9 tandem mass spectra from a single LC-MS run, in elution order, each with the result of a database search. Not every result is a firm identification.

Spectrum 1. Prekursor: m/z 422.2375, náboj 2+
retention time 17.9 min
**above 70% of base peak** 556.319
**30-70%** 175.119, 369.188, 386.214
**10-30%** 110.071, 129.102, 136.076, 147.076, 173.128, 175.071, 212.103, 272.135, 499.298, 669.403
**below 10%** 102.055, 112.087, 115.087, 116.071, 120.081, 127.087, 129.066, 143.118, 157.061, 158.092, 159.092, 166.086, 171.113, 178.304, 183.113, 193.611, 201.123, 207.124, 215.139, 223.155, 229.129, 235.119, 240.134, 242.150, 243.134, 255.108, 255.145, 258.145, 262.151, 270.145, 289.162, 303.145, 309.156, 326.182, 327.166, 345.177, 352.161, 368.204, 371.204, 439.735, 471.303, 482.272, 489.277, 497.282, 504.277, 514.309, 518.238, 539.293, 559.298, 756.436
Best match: no reliable match

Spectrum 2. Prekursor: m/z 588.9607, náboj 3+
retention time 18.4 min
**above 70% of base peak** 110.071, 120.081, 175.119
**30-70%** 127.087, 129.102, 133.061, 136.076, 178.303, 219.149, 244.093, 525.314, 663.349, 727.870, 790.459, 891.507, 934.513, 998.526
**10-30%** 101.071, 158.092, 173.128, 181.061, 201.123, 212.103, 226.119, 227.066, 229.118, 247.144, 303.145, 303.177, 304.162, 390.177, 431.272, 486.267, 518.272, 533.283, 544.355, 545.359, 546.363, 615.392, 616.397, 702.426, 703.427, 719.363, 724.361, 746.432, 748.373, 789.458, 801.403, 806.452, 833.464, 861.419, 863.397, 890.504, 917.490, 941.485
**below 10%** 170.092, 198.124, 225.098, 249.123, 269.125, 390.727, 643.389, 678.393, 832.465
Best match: VFEGNRPTNSIM[+15.9949]VER
Certainty: about even
Fragment annotation: 120.08 = F immonium, 158.09 = y1-NH3, 175.12 = y1, 219.15 = a2, 247.14 = b2, 304.16 = y2, 486.27 = y4-CH4SO, 663.35 = y5, 998.53 = y9-CH4SO

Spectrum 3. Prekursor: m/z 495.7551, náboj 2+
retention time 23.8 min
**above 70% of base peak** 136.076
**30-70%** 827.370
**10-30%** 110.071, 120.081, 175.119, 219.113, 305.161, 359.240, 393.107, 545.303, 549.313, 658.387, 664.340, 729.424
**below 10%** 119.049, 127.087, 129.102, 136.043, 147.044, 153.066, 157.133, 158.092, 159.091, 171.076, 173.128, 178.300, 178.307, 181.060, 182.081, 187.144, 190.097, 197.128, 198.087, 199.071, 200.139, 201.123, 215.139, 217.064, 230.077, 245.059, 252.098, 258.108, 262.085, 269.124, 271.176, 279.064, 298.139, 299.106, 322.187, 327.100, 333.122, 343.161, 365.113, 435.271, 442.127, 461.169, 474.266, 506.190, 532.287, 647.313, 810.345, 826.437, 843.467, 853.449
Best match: M[+15.9949]NALADALR
Certainty: almost certain
Chemical formula: C40H71N13O14S
Intensity explained: 25%
From protein: 40S ribosomal protein S15a (O3P69_015869, A0AAW0T7Y9)
Fragment annotation: 158.09 = y1-NH3, 175.12 = y1, 198.09 = b2-CH4SO, 245.06 = b2-NH3, 258.11 = ADA internal, 262.09 = b2, 269.12 = b3-CH4SO, 271.18 = y2-NH3, 333.12 = b3, 359.24 = y3, 474.27 = y4, 545.30 = y5, 658.39 = y6, 729.42 = y7, 826.44 = y8-NH3, 843.47 = y8

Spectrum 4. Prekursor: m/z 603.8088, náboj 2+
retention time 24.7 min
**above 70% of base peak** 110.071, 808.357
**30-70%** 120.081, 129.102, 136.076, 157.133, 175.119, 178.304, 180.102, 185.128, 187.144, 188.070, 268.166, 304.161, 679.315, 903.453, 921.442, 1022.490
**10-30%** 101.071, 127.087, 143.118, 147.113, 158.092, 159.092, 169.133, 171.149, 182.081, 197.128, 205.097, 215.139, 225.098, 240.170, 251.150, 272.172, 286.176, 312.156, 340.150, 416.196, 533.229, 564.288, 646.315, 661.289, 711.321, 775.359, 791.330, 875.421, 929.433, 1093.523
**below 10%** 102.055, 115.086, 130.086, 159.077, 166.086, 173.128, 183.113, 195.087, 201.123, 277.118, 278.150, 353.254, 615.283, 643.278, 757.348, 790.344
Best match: LAFTQEDNIR
Certainty: highly likely
Chemical formula: C52H83N15O18
Intensity explained: 22%
From protein: Uncharacterized protein (O3P69_020104, A0AAW0TJR6)
Fragment annotation: 101.07 = Q immonium, 102.06 = E immonium, 120.08 = F immonium, 157.13 = a2, 158.09 = y1-NH3, 175.12 = y1, 185.13 = b2, 646.32 = y5, 757.35 = y6-NH3, 875.42 = y7, 1022.49 = y8, 1093.52 = y9

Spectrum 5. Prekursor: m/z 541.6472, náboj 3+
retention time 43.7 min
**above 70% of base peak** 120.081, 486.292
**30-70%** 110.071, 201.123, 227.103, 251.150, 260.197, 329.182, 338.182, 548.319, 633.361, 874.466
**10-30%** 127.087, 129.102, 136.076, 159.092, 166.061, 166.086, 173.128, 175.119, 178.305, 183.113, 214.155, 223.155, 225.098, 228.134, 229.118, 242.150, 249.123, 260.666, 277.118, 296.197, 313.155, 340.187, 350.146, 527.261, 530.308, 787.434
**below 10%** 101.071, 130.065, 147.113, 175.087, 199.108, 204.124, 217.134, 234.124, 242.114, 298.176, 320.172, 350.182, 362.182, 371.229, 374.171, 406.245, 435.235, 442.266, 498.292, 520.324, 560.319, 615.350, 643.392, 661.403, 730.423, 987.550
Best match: LHSPILPFTPLLM[+15.9949]K
Certainty: more likely than not
Fragment annotation: 110.07 = H immonium, 120.08 = F immonium, 129.10 = y1-H2O, 147.11 = y1, 223.16 = a2, 251.15 = b2, 277.12 = y2-NH3, 298.18 = SPI internal, 320.17 = b3-H2O, 338.18 = b3, 435.24 = b4, 520.32 = a5, 530.31 = b5-H2O, 548.32 = b5, 661.40 = b6

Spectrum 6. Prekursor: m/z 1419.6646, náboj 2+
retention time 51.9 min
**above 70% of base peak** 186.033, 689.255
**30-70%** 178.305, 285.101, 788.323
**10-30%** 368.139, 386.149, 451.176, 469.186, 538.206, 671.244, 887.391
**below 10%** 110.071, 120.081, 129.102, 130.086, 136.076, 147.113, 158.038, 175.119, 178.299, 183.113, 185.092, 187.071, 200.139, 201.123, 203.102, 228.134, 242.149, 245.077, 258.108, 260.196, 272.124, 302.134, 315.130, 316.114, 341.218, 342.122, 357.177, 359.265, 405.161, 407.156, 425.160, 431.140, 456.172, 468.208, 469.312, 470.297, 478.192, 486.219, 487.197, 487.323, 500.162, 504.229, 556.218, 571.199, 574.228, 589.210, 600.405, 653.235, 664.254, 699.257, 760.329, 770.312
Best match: unidentified

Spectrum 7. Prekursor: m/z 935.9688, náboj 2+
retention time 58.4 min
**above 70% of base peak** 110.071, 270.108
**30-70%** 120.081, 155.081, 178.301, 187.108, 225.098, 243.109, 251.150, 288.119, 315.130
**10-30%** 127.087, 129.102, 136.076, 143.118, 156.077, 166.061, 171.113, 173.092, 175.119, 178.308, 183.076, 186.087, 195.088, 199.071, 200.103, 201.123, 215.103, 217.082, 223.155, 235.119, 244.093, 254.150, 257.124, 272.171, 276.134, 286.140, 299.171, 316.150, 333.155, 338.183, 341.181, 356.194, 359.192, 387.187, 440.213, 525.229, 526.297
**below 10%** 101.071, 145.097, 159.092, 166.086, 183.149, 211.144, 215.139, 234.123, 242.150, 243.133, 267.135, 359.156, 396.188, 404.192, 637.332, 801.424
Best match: ATDVAQGINEAFQGILHS
Certainty: highly likely
Chemical formula: C81H127N23O28
Intensity explained: 72%
From protein: AP complex subunit beta (O3P69_017335, A0AAW0TVL5)
Fragment annotation: 101.07 = Q immonium, 110.07 = H immonium, 120.08 = F immonium, 143.12 = VA-CO internal, 145.10 = a2, 155.08 = b2-H2O, 171.11 = VA internal, 173.09 = b2, 186.09 = QG internal, 187.11 = DV-CO internal, 199.07 = TD-H2O internal, 200.10 = AQ internal, 215.10 = DV internal, 217.08 = TD internal, 223.16 = LH-CO internal, 225.10 = y2-H2O, 243.11 = y2, 244.09 = NE internal, 251.15 = LH internal, 257.12 = AQG internal, 270.11 = b3-H2O, 276.13 = FQ internal, 286.14 = DVA internal, 288.12 = b3, 299.17 = VAQ internal, 315.13 = NEA internal, 316.15 = TDV internal, 333.16 = FQG internal, 338.18 = y3-H2O, 356.19 = y3, 359.19 = a4, 387.19 = b4, 404.19 = AFQG internal, 440.21 = b5-H2O, 526.30 = y5, 637.33 = y6-NH3, 801.42 = y7

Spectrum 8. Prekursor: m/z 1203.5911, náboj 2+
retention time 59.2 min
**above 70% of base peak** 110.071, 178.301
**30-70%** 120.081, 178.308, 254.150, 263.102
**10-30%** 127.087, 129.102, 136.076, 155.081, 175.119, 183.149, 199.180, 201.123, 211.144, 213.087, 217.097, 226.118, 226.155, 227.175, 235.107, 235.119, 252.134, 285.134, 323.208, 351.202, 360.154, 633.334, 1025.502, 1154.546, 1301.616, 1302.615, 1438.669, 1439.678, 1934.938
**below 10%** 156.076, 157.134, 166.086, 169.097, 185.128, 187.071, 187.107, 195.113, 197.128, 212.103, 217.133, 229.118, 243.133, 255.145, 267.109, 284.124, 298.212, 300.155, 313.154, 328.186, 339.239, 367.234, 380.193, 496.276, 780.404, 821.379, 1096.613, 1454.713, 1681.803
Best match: unidentified

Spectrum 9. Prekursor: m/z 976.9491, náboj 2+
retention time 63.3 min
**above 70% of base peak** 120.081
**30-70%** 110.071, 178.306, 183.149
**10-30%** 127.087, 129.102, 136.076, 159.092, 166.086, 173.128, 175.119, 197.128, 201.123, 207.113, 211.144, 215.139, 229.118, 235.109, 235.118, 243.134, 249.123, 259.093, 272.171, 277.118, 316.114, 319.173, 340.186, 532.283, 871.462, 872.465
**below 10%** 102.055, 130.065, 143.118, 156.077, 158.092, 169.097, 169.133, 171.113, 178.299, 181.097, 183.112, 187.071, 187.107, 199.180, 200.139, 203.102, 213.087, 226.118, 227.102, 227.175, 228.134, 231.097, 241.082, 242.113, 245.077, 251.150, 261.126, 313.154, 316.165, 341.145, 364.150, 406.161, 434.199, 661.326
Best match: no reliable match

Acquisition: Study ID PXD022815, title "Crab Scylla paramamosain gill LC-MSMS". Taxonomy: Scylla paramamosain. Digest: trypsin. MS instrument: Orbitrap Fusion Lumos | fragmentation: HCD.